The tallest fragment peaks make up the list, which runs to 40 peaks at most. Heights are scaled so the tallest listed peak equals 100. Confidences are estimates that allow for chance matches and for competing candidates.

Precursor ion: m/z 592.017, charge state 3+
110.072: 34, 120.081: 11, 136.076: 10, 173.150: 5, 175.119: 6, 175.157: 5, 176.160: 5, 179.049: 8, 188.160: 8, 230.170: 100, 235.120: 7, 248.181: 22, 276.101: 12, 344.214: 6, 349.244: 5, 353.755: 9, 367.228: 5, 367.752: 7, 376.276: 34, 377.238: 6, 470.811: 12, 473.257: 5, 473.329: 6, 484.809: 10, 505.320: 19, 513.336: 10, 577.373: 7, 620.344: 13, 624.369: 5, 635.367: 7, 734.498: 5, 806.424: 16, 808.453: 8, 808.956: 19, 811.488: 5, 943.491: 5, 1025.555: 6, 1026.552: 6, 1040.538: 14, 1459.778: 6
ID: (tmt)-FK(tmt)PHWDEK(tmt) (near certain)
Modifications: a TMT 6/10/11-plex tag on the N-terminus, a TMT 6/10/11-plex tag on K2 and a TMT 6/10/11-plex tag on K8; Formula: C76[13C]12H131N16[15N]3O19; Protein match: Serpin H1 (SERPINH1, P50454); Neutral mass: 1773.029 Da; Residues whose order the peaks leave open: none
Fragment matches:
ion	m/z
intact tag	230.170
H immonium	110.072
y1	376.276
y2	505.320
y4	806.424
y6	1040.538
y3	620.344
F immonium	120.081
b4^2	484.809
b6^2	635.367
b2^2	367.752
b1	377.238
y5	943.491
a1	349.244
b2	734.498

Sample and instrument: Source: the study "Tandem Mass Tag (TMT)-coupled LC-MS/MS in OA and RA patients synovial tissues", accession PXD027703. The sample was sourced from Homo sapiens. For digestion, trypsin was used. Acquisition: HCD on Q Exactive.